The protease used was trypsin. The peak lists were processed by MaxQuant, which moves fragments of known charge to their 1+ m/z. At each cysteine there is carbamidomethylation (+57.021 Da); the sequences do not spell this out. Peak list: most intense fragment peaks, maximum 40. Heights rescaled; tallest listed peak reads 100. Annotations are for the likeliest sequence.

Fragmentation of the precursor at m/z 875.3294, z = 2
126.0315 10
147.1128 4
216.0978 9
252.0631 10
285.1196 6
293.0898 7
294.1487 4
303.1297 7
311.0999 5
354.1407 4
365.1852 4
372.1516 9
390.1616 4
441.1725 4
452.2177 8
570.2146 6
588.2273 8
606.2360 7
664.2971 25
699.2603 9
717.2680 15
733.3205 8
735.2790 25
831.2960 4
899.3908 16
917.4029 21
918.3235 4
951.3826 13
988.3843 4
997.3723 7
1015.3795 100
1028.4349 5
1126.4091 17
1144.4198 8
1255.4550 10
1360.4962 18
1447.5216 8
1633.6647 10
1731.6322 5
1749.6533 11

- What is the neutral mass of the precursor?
  Evaluating 2 × (m/z − 1.00728) gives 1748.644 Da.

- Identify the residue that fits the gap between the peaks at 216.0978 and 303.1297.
  Measured gap 87.0319 versus residue mass 87.0320: a match to serine (S).

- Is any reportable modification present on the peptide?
  Yes. To report: phosphorylation on S11 and oxidation on M16.

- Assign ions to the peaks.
  147.1128  y1 +K
294.1487  y2 +M[Oxidation]
365.1852  y3 +A
452.2177  y4 +S
664.2971  y6 +PD
831.2960  y7 +S[Phospho]
918.3235  y8 +S
1015.3795  y9 +P
1144.4198  y10 +E
1360.4962  y12 +SE
1447.5216  y13 +S
216.0978  b3 +SGA
303.1297  b4 +S
390.1616  b5 +S
606.2360  b7 +SE
735.2790  b8 +E
733.3205  y7-H3PO4
917.4029  y9-H3PO4
951.3826  y9-CH4SO
997.3723  y9-H2O
1126.4091  y10-H2O
1255.4550  y11-H2O
285.1196  b4-H2O
372.1516  b5-H2O
588.2273  b7-H2O
717.2680  b8-H2O
988.3843  b11-H3PO4
1749.6533  parent

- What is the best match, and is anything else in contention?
  * SGASSSEEPSS[Phospho]PDSAM[Oxidation]K - secure